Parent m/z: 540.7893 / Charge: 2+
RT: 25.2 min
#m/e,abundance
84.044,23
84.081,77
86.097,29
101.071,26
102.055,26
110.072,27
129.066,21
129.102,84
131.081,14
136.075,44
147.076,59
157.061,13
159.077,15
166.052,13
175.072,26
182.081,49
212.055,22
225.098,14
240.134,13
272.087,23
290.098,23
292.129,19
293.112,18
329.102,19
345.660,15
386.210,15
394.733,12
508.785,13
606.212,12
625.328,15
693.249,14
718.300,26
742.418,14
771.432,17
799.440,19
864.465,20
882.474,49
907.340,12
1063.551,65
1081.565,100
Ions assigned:
| m/z | ion |
|---|---|
| 182.081 | y1 +Y |
| 386.210 | b3 +KQE |
| 771.432 | b7 |
| 292.129 | y2-H2O |
| 293.112 | y2-NH3 |
| 240.134 | b2-NH3 |
| 882.474 | b8-NH3 |
| 84.044 | immonium E-H2O |
| 84.081 | immonium K-NH3 |
| 101.071 | immonium Q |
| 102.055 | immonium E |
| 136.075 | immonium Y |
Call: KQEKVSAQY - 0.90
Mass error: +2.7 ppm
Protein: Flotillin-1 (FLOT1, O75955)
Neutral mass: 1079.564 Da
Order not fixed by the main ion series: K1-E3, K4-A7

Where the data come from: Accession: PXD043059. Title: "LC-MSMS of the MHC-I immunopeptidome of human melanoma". Source species: Homo sapiens. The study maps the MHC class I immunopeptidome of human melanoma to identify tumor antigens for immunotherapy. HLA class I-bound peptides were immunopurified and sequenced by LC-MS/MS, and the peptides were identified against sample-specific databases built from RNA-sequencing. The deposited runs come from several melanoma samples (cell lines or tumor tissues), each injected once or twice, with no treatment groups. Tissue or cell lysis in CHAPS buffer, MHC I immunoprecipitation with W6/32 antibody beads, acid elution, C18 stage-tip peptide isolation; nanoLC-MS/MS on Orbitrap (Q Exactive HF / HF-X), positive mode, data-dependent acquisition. Sample details: extract: MHC class I immunoprecipitated peptides. Measurement was carried out with no protease digestion.